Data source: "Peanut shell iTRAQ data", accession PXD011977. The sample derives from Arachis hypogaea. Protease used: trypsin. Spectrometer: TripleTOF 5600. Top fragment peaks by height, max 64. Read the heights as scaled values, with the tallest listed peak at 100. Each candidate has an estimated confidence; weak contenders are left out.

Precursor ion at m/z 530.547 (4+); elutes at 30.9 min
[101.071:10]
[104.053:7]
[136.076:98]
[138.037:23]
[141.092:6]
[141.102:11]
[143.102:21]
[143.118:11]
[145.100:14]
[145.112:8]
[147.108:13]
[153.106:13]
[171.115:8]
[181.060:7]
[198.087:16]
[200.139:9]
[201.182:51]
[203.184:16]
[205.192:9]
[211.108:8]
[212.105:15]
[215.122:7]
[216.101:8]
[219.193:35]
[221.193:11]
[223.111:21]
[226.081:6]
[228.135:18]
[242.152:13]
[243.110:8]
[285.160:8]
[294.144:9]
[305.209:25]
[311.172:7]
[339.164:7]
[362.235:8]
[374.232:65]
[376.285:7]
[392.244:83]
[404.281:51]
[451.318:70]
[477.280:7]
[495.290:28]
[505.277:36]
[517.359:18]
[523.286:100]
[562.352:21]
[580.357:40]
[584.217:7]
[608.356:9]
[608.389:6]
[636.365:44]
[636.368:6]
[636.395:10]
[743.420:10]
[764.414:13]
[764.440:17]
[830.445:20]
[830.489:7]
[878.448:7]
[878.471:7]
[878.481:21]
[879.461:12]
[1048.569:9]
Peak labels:
y1 +K[iTRAQ8plex] 451.318
y2 +E 580.357
y3 +Y 743.420
y4 +S 830.445
b1 +[iTRAQ8plex]-S 392.244
b2 +M 523.286
b3 +L 636.368
b4 +Q 764.440
b5 +N 878.471
b7 +LG 1048.569
y2-H2O 562.352
b2-H2O 505.277
a2 495.290
int LG-CO 143.118
int LG 171.115
int NL-CO 200.139
int NL 228.135
int LQ 242.152
int QN 243.110
imm Q 101.071
imm M 104.053
imm Y 136.076
Ranking:
  [iTRAQ8plex]-SMLQNLGLQSYEK[iTRAQ8plex], 99%
Chemical formula: C79[13C]14H155N23[15N]2O28S; Explained intensity: 49%; Cleavages seen: 10 of 12; Residues the ladder does not order: L6-G7, L8-Q9